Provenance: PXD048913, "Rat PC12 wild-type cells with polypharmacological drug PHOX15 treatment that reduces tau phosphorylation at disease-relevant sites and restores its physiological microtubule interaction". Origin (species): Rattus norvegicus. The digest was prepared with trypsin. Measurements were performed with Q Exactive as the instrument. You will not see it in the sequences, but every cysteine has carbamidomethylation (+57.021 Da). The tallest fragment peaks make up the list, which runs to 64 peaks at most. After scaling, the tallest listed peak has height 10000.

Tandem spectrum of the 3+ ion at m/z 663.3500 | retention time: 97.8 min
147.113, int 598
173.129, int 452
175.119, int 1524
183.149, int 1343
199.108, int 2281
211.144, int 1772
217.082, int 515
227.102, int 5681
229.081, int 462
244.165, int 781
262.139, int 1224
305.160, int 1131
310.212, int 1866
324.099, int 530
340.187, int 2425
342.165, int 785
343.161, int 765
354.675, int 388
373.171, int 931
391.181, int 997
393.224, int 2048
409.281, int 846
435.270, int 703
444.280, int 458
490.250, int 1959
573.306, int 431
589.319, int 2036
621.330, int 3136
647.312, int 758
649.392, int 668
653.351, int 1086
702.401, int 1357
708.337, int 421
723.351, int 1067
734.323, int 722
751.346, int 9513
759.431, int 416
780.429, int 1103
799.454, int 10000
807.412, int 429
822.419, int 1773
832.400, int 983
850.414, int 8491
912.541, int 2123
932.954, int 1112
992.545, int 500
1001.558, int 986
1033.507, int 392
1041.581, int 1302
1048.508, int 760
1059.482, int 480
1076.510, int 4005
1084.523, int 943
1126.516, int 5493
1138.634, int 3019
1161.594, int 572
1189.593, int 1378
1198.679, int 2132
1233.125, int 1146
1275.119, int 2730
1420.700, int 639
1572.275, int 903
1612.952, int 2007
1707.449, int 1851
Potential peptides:
* [Carbamyl]-GHRVEEVPELPLVVEDK	likely
What each peak is:
mz,ion
147.113,y1
262.139,y2
391.181,y3
490.250,y4
589.319,y5
702.401,y6
799.454,y7
912.541,y8
1041.581,y9
1138.634,y10
751.346,b6
850.414,b7
1076.510,b9
1189.593,b10
373.171,y3-H2O
734.323,b6-NH3
832.400,b7-H2O
1059.482,b9-NH3
723.351,a6
822.419,a7
1048.508,a9
1161.594,a10
183.149,internal LP-CO
199.108,internal PE-CO
211.144,internal LP
227.102,internal PE
310.212,internal PLV
340.187,internal PEL
409.281,internal PLVV
649.392,internal PELPLV
653.351,internal PLVVED